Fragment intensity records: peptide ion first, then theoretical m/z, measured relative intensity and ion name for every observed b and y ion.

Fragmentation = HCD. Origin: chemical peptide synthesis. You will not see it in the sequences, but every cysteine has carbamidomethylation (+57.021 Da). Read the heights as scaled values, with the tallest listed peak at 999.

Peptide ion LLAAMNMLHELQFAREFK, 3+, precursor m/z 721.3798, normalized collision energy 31
147.113 35 y1
227.175 399 b2
294.181 52 y2
298.213 132 b3
369.250 31 b4
423.224 6 y3
579.325 31 y4
584.311 9 y9^2
650.362 45 y5
652.841 117 y10^2
709.383 87 y11^2
774.903 74 y12^2
797.430 77 y6
831.925 161 y13^2
897.445 240 y14^2
925.489 86 y7
932.964 352 y15^2
968.482 999 y16^2
1025.024 156 y17^2
1038.573 96 y8
1167.616 93 y9
1304.675 136 y10
1417.759 31 y11

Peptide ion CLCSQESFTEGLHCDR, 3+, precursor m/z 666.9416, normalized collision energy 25
175.119 32 y1
274.122 222 b2
379.174 32 y6^2
434.153 131 b3
450.177 37 y3
494.219 86 y8^2
567.753 47 y9^2
587.235 31 y4
611.269 113 y10^2
675.791 167 y11^2
739.820 86 y12^2
757.341 35 y6
783.336 517 y13^2
863.351 999 y14^2
919.893 80 y15^2
987.431 47 y8
1221.532 39 y10

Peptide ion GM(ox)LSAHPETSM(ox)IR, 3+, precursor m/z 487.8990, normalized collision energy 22
205.064 206 b2
318.148 40 b3
405.180 5 b4
425.210 80 y7^2
493.740 36 y8^2
529.258 51 y9^2
572.774 399 y10^2
613.276 11 b6
623.318 11 y5
629.316 999 y11^2
702.834 4 y12^2
752.361 4 y6
849.413 73 y7

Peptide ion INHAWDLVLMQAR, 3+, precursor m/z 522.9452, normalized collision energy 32
175.119 62 y1
187.611 2 y3^2
228.134 3 b2
246.156 45 y2
253.131 22 y4^2
309.673 47 y5^2
311.658 5 b5^2
359.207 4 y6^2
365.193 60 b3
369.172 50 b6^2
374.215 244 y3
425.714 31 b7^2
436.230 93 b4
475.248 9 b8^2
505.255 658 y4
618.339 999 y5
622.310 51 b5
670.351 2 y11^2
717.408 165 y6
727.372 5 y12^2
737.337 347 b6
830.492 14 y7
850.421 340 b7
945.519 5 y8
949.489 112 b8
1062.573 13 b9

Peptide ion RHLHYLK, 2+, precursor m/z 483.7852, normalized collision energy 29
147.113 181 y1
260.197 318 y2
272.659 493 b4^2
354.190 999 b5^2
410.732 132 b6^2
423.260 153 y3
544.310 456 b4
707.374 146 b5
820.458 142 b6

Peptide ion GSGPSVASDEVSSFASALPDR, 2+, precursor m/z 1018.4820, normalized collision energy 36
145.061 43 b2
175.119 999 y1
202.082 55 b3
290.146 36 y2
299.135 116 b4
386.167 49 b5
387.199 849 y3
485.235 46 b6
500.283 251 y4
571.320 165 y5
658.352 299 y6
729.389 236 y7
876.457 164 y8
963.489 301 y9
1050.521 747 y10
1149.590 412 y11
1278.632 433 y12
1393.659 300 y13
1480.691 679 y14
1551.729 747 y15
1737.829 44 y17

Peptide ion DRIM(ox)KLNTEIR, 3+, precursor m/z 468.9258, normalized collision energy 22
175.119 213 y1
272.135 87 b2
288.203 992 y2
330.679 121 b5^2
373.214 541 y6^2
385.219 64 b3
387.221 872 b6^2
417.246 215 y3
437.261 49 y7^2
444.242 249 b7^2
510.779 61 y8^2
518.293 632 y4
532.255 301 b4
559.287 733 b9^2
567.321 91 y9^2
615.829 121 b10^2
632.336 999 y5
660.350 325 b5
745.420 164 y6

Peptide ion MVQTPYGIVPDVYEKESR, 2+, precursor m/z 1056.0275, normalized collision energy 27
231.116 88 b2
262.151 83 y2
359.175 295 b3
391.194 23 y3
460.222 339 b4
519.289 84 y4
648.331 45 y5
696.362 40 y12^2
720.339 30 b6
777.360 35 b7
811.394 86 y6
826.420 744 y14^2
876.944 322 y15^2
890.444 170 b8
910.463 93 y7
940.973 132 y16^2
989.512 115 b9
990.507 92 y17^2
1025.490 33 y8
1122.543 999 y9
1201.592 25 b11
1221.611 429 y10
1334.695 103 y11
1391.717 242 y12
1554.780 91 y13
1651.833 788 y14
1752.880 87 y15

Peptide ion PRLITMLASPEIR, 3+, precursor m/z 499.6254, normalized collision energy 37
175.119 356 y1
254.161 93 b2
257.653 408 y4^2
288.203 554 y2
291.192 40 b5^2
301.169 23 y5^2
356.712 24 b6^2
367.245 71 b3
417.246 172 y3
480.329 167 b4
514.298 760 y4
581.377 475 b5
601.330 606 y5
672.367 884 y6
712.417 999 b6
785.452 225 y7
825.502 303 b7
896.539 107 b8
916.492 20 y8

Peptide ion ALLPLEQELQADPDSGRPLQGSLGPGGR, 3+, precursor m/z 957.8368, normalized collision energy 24
175.119 4 y1
185.128 466 b2
298.213 204 b3
386.215 8 y4
395.265 45 b4
443.236 10 y5
508.349 35 b5
519.788 14 y11^2
556.320 7 y6
597.839 12 y12^2
626.349 22 y13^2
637.392 70 b6
669.865 157 y14^2
700.374 10 y8
727.379 12 y15^2
765.451 31 b7
775.905 787 y16^2
828.432 9 y9
833.419 228 y17^2
868.937 336 y18^2
894.493 67 b8
917.471 9 b17^2
932.967 258 y19^2
989.509 245 y20^2
1007.577 44 b9
1022.539 11 b19^2
1038.569 23 y11
1054.030 197 y21^2
1118.059 242 y22^2
1135.636 38 b10
1182.581 206 y23^2
1206.673 34 b11
1239.123 82 y24^2
1287.649 999 y25^2
1321.700 32 b12
1338.724 14 y14
1344.191 57 y26^2
1533.780 4 b14
1550.803 30 y16

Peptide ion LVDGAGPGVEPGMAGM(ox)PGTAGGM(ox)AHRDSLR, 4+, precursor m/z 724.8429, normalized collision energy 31
175.119 74 y1
213.160 52 b2
328.187 26 b3
375.235 109 y3
456.245 32 b5
481.237 170 y14^3
490.262 21 y4
513.267 30 b6
530.249 40 y15^3
549.256 19 y16^3
558.272 67 y10^2
593.791 77 y11^2
644.315 53 y12^2
667.341 87 b8
667.973 174 y20^3
672.826 114 y13^2
721.352 999 y14^2
766.409 102 b9
814.375 25 y25^3
823.380 162 y16^2
858.899 94 y17^2
895.452 162 b10
924.419 30 y18^2
952.930 40 y19^2
1001.456 160 y20^2
1049.526 125 b12
1065.978 42 y21^2
1180.567 30 b13
1308.625 27 b15

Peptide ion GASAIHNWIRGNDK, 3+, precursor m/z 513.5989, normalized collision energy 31
129.066 209 b2
147.113 79 y1
216.098 128 b3
262.140 12 y2
287.135 91 b4
400.219 8 b5
433.204 31 y4
444.738 48 y7^2
501.759 202 y8^2
537.278 13 b6
570.289 999 y9^2
589.305 85 y5
626.831 349 y10^2
662.349 292 y11^2
696.842 151 b13^2
702.389 62 y6
705.865 800 y12^2
888.469 131 y7
1002.512 247 y8
1139.570 48 y9